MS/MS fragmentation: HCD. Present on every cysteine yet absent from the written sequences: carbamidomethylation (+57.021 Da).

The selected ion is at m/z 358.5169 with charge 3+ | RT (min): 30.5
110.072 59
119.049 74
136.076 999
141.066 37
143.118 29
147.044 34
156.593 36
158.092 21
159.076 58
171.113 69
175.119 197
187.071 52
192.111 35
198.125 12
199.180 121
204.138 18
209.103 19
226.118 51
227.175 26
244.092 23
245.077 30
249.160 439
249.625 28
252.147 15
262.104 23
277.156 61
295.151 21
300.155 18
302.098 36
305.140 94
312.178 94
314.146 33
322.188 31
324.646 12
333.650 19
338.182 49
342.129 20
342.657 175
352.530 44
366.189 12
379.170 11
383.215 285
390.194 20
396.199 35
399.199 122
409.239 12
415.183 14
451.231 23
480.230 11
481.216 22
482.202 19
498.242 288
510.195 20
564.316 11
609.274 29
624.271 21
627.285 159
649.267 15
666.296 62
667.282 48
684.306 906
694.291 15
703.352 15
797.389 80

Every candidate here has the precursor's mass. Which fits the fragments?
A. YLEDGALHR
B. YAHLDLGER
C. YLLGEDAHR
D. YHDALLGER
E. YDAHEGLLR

Option C, YLLGEDAHR. Matches among the b and y ions: 6 for A, 2 for B, 14 for C, 1 for D and 1 for E.

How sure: 0.99
Fragment ions: 175.119 -> y1 | 312.178 -> y2 | 156.593 -> y2²⁺ | 383.215 -> y3 | 192.111 -> y3²⁺ | 498.242 -> y4 | 249.625 -> y4²⁺ | 627.285 -> y5 | 314.146 -> y5²⁺ | 684.306 -> y6 | 342.657 -> y6²⁺ | 797.389 -> y7 | 399.199 -> y7²⁺ | 277.156 -> b2 | 158.092 -> y1-NH3 | 295.151 -> y2-NH3 | 366.189 -> y3-NH3 | 480.230 -> y4-H2O | 481.216 -> y4-NH3 | 609.274 -> y5-H2O | 305.140 -> y5-H2O²⁺ | 666.296 -> y6-H2O | 667.282 -> y6-NH3 | 333.650 -> y6-H2O²⁺ | 390.194 -> y7-H2O²⁺ | 249.160 -> a2 | 143.118 -> int. LG-CO | 159.076 -> int. GE-CO | 171.113 -> int. LG | 187.071 -> int. GE | 199.180 -> int. LL-CO | 209.103 -> int. AH | 227.175 -> int. LL | 245.077 -> int. ED | 300.155 -> int. LGE | 302.098 -> int. GED | 415.183 -> int. LGED | 110.072 -> imm(H) | 136.076 -> imm(Y)